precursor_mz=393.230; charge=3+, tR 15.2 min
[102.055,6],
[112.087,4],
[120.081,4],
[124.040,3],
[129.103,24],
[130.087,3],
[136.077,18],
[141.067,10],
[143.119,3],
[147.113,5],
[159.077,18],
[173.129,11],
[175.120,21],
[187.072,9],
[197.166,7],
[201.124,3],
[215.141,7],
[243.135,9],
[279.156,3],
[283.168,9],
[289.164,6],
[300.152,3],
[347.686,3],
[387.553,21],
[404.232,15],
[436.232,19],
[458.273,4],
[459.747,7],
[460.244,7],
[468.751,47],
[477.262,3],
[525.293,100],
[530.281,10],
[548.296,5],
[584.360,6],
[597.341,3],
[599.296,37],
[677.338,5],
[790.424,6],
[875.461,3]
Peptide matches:
* KLEIEAYRR | 99%
Modified residues: none; Chemical formula: C52H88N16O15; Calculated mass: 1176.6615 Da; Explained intensity: 60%; Backbone bonds with an ion: 6 of 8; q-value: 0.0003; Neutral mass: 1176.668 Da
Assigned peaks: 525.293 [y8²⁺], 468.751 [y7²⁺], 387.553 [precursor-NH3³⁺], 175.120 [y1], 136.077 [immonium Y], 404.232 [y6²⁺], 283.168 [y4²⁺], 243.135 [int LE], 460.244 [y7-H2O²⁺+i], 459.747 [y7-H2O²⁺], 215.141 [int LE-CO], 102.055 [immonium E], 790.424 [y6-NH3], 677.338 [y5-NH3], 548.296 [y4-NH3], 112.087 [immonium R-NH3], 347.686 [y5²⁺], 477.262 [y3-NH3]

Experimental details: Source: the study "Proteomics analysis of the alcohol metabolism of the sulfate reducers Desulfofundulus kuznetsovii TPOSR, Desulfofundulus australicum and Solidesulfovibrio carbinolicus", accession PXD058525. Conditions of this sample: material: cells; genotype: wild type; treatment: electron donor: methanol; dose: 20 mM; medium: sulfate basal medium with cobalt and vitamin B12; time: mid-exponential phase. The peptides come from proteins digested with trypsin. The mass spectrometer used was Orbitrap Exploris 480, with HCD as the fragmentation method.